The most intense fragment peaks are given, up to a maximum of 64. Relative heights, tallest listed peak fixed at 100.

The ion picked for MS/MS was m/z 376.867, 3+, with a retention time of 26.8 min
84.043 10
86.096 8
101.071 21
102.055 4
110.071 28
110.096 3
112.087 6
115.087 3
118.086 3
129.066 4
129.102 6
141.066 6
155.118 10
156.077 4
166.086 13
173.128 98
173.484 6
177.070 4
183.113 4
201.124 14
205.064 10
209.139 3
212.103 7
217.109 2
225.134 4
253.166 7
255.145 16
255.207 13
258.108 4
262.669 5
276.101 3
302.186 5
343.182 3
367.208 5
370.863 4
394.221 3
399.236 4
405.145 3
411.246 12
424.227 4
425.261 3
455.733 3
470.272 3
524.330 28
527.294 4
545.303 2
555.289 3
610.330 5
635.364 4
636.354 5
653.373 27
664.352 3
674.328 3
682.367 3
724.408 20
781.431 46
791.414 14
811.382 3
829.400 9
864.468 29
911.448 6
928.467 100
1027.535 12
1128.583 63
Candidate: TVM(+15.99)GAEIRHV, weak, 60% / TVM(+15.99)GAELRHV, very weak, 35%
Measured neutral mass: 1127.579 Da
Marked peaks (first sequence): {"imm(E-H2O)": 84.043, "imm(L/I)": 86.096, "GA-CO internal": 101.071, "imm(E)": 102.055, "imm(H)": 110.071, "imm(R-NH3)": 112.087, "y(1)": 118.086, "GA internal": 129.066, "a(2)": 173.128, "M(+15.99)G-CO internal": 177.070, "b(2)-H2O": 183.113, "b(2)": 201.124, "M(+15.99)G internal": 205.064, "y(2)": 255.145, "GAE internal": 258.108, "y(4)²⁺": 262.669, "M(+15.99)GA internal": 276.101, "y(9)³⁺": 343.182, "prec-H2O³⁺": 370.863, "y(3)-NH3": 394.221, "EIR internal": 399.236, "M(+15.99)GAE internal": 405.145, "y(3)": 411.246, "y(8)-H2O²⁺": 455.733, "AEIR internal": 470.272, "y(4)": 524.330, "y(5)-H2O": 635.364, "y(5)": 653.373, "y(6)": 724.408, "y(7)": 781.431, "y(8)-CH4SO": 864.468, "y(8)-NH3": 911.448, "y(8)": 928.467, "y(9)": 1027.535, "prec": 1128.583}

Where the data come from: Source species: Homo sapiens. Sample details: run type: fraction series; strain: SK-N-MC expressing HLA-A*02:01; material: cells; health: Ewing sarcoma; treatment: untreated; extract: HLA class I peptides (bb7.2 immunoprecipitation); fraction: 6. Take into account that no protease digestion was applied to these peptides. Measured on Orbitrap Fusion.